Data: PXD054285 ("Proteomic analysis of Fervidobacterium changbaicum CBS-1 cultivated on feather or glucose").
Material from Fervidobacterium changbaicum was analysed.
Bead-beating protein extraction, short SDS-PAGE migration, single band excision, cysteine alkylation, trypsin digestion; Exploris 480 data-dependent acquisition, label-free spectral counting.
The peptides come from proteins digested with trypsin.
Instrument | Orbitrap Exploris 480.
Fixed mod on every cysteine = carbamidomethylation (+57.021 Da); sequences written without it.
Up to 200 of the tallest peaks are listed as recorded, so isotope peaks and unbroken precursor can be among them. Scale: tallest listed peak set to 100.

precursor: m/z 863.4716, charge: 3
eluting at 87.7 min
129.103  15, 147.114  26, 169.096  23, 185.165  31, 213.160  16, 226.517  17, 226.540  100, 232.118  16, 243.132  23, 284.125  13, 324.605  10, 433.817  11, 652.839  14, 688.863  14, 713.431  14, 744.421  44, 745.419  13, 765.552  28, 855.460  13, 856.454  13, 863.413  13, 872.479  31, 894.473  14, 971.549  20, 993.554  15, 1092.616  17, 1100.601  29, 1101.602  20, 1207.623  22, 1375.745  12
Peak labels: 147.114 (y1 +K); 744.421 (y7); 872.479 (y8 +Q); 971.549 (y9 +V); 1100.601 (y10 +E); 213.160 (b2 +VI); 894.473 (b7); 993.554 (b8 +V); 1092.616 (b9 +V); 1207.623 (b10 +D); 652.839 (b11++ +P); 1375.745 (b12 +A); 129.103 (y1-H2O); 855.460 (y8-NH3); 185.165 (a2); 169.096 (int. PA); 243.132 (int. IE); 284.125 (int. DPA); 745.419 (y7 M+1); 1101.602 (y10 M+1)
Matches:
* VIDFYKQVVDPAIEVQGDNVVIK 0.99
Formula: C119H190N28O36
Calculated mass: 2587.3898 Da
Backbone bonds with an ion: 12 of 22
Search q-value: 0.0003
Source protein: ABC transporter substrate-binding protein (CBS1_09695, A0ABX5QTY2)